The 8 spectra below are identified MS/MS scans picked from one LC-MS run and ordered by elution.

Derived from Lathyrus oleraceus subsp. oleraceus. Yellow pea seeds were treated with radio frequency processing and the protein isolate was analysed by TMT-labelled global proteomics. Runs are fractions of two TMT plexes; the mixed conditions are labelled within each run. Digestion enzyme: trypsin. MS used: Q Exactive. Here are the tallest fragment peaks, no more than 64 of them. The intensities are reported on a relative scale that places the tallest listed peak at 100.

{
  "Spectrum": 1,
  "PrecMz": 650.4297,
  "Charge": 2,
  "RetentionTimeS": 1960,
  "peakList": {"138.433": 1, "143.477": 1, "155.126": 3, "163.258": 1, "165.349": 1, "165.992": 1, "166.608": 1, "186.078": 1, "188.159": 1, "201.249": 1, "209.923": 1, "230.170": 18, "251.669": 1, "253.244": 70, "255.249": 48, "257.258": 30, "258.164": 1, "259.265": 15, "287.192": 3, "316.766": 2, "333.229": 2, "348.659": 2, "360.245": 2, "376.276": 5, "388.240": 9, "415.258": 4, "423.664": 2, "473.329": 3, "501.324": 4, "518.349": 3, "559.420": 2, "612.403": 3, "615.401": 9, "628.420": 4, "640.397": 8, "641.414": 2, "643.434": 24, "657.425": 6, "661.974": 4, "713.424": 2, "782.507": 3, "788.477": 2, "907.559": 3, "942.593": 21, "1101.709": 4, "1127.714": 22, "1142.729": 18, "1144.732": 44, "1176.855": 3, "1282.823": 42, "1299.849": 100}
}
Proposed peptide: (+229.16)-GTIRPGLK(+229.16) (probable, 90%)
Stretches of unproven order: P5-L7
Peak identities: 230.170 intact tag | 287.192 b1 | 360.245 a2 | 376.276 y1 | 388.240 b2 | 473.329 a3 | 501.324 b3 | 640.397 b4-NH3 | 643.434 y4 | 657.425 b4 | 782.507 y5-NH3 | 907.559 b7-NH3 | 1299.849 p

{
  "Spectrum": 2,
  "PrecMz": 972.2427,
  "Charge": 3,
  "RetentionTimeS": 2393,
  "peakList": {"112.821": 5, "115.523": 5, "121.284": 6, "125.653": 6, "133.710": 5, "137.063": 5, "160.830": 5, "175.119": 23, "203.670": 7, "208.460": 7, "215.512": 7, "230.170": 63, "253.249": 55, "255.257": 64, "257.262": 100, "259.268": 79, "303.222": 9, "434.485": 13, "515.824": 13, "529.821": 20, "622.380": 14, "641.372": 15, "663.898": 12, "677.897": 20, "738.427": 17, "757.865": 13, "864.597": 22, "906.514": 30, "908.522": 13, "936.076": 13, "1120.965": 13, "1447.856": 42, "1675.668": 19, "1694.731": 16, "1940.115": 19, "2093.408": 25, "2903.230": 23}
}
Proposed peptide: (+229.16)-TQQNK(+229.16)PAQLPSK(+229.16)PAPPAQAVR (probable, 90%)
Stretches of unproven order: T1-K5, P6-Q8, P10-K12, P13-A14, P16-V20
Peak identities: 175.119 y1 | 230.170 intact tag | 303.222 a1 | 529.821 b5^2 | 641.372 y6 | 677.897 b8^2 | 738.427 y7 | 906.514 y9 | 1447.856 y12

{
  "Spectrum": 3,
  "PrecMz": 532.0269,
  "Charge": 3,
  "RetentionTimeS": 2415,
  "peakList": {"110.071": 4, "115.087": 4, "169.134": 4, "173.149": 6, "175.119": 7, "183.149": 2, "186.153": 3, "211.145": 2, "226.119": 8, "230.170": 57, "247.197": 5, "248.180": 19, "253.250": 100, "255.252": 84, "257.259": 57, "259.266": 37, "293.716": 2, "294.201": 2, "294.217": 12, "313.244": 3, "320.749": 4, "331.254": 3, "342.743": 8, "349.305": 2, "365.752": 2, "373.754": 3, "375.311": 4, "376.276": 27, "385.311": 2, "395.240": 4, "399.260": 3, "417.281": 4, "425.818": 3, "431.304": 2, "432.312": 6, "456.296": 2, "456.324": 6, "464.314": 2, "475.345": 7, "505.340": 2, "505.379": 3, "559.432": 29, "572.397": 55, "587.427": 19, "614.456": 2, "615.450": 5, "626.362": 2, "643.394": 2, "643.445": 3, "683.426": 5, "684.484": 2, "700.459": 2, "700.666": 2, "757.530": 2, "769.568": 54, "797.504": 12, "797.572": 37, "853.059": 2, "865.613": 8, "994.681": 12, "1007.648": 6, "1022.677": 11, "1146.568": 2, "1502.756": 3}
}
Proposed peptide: (+229.16)-K(+229.16)PLPQPVK(+229.16) (secure, 99%)
Stretches of unproven order: none
Peak identities: 230.170 intact tag | 294.217 b1^2 | 342.743 b2^2 | 376.276 y1 | 399.260 y5^2 | 475.345 y2 | 559.432 a1 | 572.397 y3 | 587.427 b1 | 683.426 y4-NH3 | 684.484 b2 | 700.459 y4 | 769.568 a3 | 797.504 y5 | 797.572 b3 | 994.681 a5 | 1007.648 y7 | 1022.677 b5

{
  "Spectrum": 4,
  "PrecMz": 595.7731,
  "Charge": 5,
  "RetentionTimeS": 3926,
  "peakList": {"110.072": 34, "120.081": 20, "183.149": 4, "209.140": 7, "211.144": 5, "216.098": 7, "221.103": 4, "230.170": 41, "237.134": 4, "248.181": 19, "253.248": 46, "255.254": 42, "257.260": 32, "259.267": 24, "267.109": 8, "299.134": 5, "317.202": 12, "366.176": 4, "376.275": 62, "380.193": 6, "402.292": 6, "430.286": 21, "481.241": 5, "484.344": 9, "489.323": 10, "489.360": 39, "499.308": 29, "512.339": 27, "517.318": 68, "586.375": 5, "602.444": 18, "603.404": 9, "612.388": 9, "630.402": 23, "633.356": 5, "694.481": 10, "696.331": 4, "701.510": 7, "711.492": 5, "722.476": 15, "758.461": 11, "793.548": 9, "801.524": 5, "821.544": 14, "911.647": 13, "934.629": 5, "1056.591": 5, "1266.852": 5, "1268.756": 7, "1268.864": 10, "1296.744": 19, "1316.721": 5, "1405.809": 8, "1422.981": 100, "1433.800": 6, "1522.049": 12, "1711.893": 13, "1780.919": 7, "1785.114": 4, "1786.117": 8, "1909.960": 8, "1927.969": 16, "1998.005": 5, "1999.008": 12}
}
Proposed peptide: (+229.16)-SLSLQSQTIEHVPGK(+229.16)PLVLLK(+229.16) (secure, 99%)
Stretches of unproven order: S6-E10, P13-K15, P16-L17
Peak identities: 110.072 imm. H | 183.149 internal PL-CO | 209.140 internal HV-CO | 211.144 internal PL | 216.098 internal QS | 230.170 intact tag | 237.134 internal HV | 267.109 internal EH | 317.202 b1 | 366.176 internal EHV | 376.275 y1 | 380.193 internal IEH | 402.292 a2 | 430.286 b2 | 481.241 internal TIEH | 489.323 a3 | 489.360 y2 | 499.308 b3-H2O | 512.339 internal PGK(+229.16) | 517.318 b3 | 602.444 y3 | 612.388 b4-H2O | 630.402 b4 | 701.510 y4 | 722.476 internal PGK(+229.16)PL | 758.461 b5 | 821.544 y11-NH3^2 | 911.647 y6 | 1056.591 b8-H2O | 1316.721 b10 | 1422.981 y9 | 1522.049 y10

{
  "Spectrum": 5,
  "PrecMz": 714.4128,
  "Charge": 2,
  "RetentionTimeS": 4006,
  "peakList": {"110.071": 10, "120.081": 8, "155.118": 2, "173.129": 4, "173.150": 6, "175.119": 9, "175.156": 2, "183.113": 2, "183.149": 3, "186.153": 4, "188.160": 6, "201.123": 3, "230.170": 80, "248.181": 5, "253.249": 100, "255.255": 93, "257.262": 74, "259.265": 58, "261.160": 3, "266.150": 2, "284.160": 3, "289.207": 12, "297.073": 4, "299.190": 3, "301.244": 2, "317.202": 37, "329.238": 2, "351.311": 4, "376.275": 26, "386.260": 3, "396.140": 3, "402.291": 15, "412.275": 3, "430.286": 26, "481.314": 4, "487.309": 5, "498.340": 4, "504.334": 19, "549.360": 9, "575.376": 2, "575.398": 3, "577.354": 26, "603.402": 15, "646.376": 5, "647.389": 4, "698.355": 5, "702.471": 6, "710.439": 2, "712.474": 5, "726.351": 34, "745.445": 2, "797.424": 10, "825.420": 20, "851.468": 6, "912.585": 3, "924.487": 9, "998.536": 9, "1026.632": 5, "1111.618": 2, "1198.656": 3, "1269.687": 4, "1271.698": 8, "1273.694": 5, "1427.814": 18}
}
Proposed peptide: [+229.1629]-SIFC[+45.9877]VVQK[+229.1629] (probable, 90%)
Peak identities: 120.081 imm. F | 230.170 intact tag | 289.207 a1 | 317.202 b1 | 376.275 y1 | 396.140 internal FC[+45.9877]V | 402.291 a2 | 412.275 b2-H2O | 430.286 b2 | 487.309 y2-NH3 | 504.334 y2 | 549.360 a3 | 577.354 b3 | 603.402 y3 | 698.355 a4 | 702.471 y4 | 726.351 b4 | 797.424 a5 | 825.420 b5 | 851.468 y5 | 924.487 b6 | 998.536 y6 | 1111.618 y7 | 1427.814 p

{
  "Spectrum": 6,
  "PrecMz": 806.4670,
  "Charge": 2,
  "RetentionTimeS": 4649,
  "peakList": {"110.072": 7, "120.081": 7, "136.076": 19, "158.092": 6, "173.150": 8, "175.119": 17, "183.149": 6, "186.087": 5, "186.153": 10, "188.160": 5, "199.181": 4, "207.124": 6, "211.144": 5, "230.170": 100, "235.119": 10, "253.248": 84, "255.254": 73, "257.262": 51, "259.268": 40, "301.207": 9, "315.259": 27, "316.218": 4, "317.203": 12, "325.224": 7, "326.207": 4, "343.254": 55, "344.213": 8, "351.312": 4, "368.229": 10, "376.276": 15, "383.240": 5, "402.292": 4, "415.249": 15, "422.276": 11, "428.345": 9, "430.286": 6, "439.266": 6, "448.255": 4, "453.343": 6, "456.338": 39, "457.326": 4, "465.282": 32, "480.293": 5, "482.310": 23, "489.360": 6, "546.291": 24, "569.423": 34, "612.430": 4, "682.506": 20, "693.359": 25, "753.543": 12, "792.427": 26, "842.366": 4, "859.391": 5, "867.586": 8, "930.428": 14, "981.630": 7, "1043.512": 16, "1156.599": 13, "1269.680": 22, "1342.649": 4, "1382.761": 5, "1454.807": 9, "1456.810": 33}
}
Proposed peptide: [+229.1629]-LIIIANNC[+45.9877]PPLR (probable, 90%)
Peak identities: 158.092 y1-NH3 | 175.119 y1 | 230.170 intact tag | 315.259 a1 | 343.254 b1 | 368.229 y3-NH3 | 428.345 a2 | 456.338 b2 | 465.282 y4-NH3 | 482.310 y4 | 569.423 b3 | 682.506 b4 | 753.543 b5 | 842.366 y7-NH3 | 859.391 y7 | 867.586 b6 | 930.428 y8 | 981.630 b7 | 1043.512 y9 | 1156.599 y10 | 1269.680 y11

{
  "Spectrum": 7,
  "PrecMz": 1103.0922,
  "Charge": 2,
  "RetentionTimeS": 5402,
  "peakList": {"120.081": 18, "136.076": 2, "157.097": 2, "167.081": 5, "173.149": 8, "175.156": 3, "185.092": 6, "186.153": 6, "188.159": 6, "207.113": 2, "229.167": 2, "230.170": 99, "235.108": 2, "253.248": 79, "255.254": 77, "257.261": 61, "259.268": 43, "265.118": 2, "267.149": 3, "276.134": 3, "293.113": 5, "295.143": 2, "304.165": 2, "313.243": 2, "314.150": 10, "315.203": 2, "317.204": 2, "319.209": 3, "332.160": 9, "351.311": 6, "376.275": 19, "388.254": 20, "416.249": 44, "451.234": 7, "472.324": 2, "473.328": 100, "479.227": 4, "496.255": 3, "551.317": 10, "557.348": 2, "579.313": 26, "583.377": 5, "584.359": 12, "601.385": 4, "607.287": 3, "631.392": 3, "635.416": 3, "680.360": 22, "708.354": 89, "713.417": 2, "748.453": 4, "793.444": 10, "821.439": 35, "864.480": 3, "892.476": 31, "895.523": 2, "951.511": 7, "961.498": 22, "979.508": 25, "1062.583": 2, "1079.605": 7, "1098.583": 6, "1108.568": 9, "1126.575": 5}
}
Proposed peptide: (+229.16)-WYEIASFPSFFQPK(+229.16) (secure, 99%)
Stretches of unproven order: P8-S9
Peak identities: 120.081 imm. F | 136.076 imm. Y | 157.097 internal PS-CO | 167.081 internal PS-H2O | 185.092 internal PS | 207.113 internal SF-CO | 230.170 intact tag | 235.108 internal SF | 265.118 internal YE-CO | 267.149 internal FF-CO | 276.134 internal FQ | 293.113 internal YE | 295.143 internal FF | 314.150 internal SFP-H2O | 332.160 internal SFP | 376.275 y1 | 388.254 a1 | 416.249 b1 | 473.328 y2 | 479.227 internal FPSF | 551.317 a2 | 579.313 b2 | 583.377 y3-H2O | 584.359 y3-NH3 | 601.385 y3 | 607.287 internal PSFFQ | 680.360 a3 | 708.354 b3 | 748.453 y4 | 793.444 a4 | 821.439 b4 | 864.480 a5 | 892.476 b5 | 895.523 y5 | 951.511 a6 | 961.498 b6-H2O | 979.508 b6 | 1062.583 y7-NH3 | 1079.605 y7 | 1098.583 a7 | 1108.568 b7-H2O | 1126.575 b7

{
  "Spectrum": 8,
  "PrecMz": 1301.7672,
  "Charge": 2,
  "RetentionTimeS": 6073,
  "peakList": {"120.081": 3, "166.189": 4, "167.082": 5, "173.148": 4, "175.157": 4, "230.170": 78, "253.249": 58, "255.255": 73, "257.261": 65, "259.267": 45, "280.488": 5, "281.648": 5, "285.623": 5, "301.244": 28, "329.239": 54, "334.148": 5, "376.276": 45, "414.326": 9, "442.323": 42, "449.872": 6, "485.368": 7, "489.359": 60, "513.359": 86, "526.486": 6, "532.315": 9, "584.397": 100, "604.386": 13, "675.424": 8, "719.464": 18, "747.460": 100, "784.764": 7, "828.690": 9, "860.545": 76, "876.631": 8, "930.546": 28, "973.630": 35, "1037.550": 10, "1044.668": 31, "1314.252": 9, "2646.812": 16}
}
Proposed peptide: (+229.16)-VIAAYLLAVLGGNTSPSAADIK(+229.16) (secure, 99%)
Stretches of unproven order: V9-S15, P16-A18
Peak identities: 230.170 intact tag | 301.244 a1 | 329.239 b1 | 376.276 y1 | 414.326 a2 | 442.323 b2 | 485.368 a3 | 489.359 y2 | 513.359 b3 | 584.397 b4 | 604.386 y3 | 675.424 y4 | 719.464 a5 | 747.460 b5 | 860.545 b6 | 930.546 y7 | 973.630 b7 | 1044.668 b8